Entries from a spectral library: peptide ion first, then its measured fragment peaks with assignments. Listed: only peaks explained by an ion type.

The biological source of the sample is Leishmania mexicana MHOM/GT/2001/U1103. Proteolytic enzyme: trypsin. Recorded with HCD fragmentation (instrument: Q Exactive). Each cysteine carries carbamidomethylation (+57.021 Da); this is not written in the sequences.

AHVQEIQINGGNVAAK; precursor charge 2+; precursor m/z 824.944
181.109|14% a2
200.140|2% y2-18
209.103|100% b2
218.151|10% y2
228.134|7% internal-VQ
229.093|2% internal-NGG
237.134|4% internal-HV
242.150|5% internal-IQ
285.155|2% internal-ING
289.187|13% y3
290.161|5% b3-18
308.171|42% b3
343.137|4% internal-NGGN
353.183|2% internal-QEI-18
357.175|10% internal-VQE
371.193|6% internal-QEI
388.256|4% y4
436.230|10% b4
494.239|2% internal-HVQE
499.252|1% internal-QEIQ
502.298|2% y5
537.280|3% b10-17^2
559.321|4% y6
565.273|18% b5
598.318|1% y12-18^2
616.343|10% y7
650.363|2% a6
678.361|12% b6
730.384|13% y8
806.412|10% b7
843.466|7% y9
919.497|8% b8
954.490|2% y10-17
971.532|7% y10
1084.610|8% y11
1195.633|2% y12-18
1213.645|5% y12
1261.626|5% b12
1324.698|4% y13-17
1341.718|6% y13
1342.703|2% b13-18
1440.783|8% y14
Certainty: 99%

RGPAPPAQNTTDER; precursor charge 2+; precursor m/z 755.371
197.103|10% b2-17
226.118|3% internal-GPA
286.150|3% y2-18
287.133|4% y2-17
297.154|2% internal-PAQ
304.161|100% y2
323.169|3% internal-GPAP
354.223|5% a4
365.191|3% b4-17
382.219|20% b4
564.770|3% y10^2
746.865|30% precursor-17^2
775.422|5% b8
889.480|4% b9
1111.501|4% y10-17
1128.530|16% y10
1189.544|14% b12-17
1206.587|65% b12
1296.601|5% y12
1335.612|4% b13
1353.642|12% y13
Certainty: 99%

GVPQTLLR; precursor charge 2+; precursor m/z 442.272
187.144|3% internal-TL-28
198.124|14% internal-PQ-28
199.181|4% internal-LL-28
212.103|3% internal-QT-18
215.139|6% internal-TL
226.118|32% internal-PQ
227.175|3% internal-LL
230.114|4% internal-QT
271.177|14% y2-17
288.203|10% y2
306.695|1% y5-18^2
309.156|4% internal-PQT-18
325.185|4% internal-VPQ
327.166|11% internal-PQT
343.197|1% internal-QTL
355.221|3% y6-18^2
355.713|7% y6-17^2
364.226|6% y6^2
384.261|4% y3-17
401.287|14% y3
440.249|7% internal-PQTL
484.325|4% y4-18
485.307|4% y4-17
502.335|100% y4
553.333|3% internal-PQTLL
612.383|21% y5-18
613.368|42% y5-17
630.393|96% y5
710.423|6% y6-17
727.446|78% y6
Certainty: 99%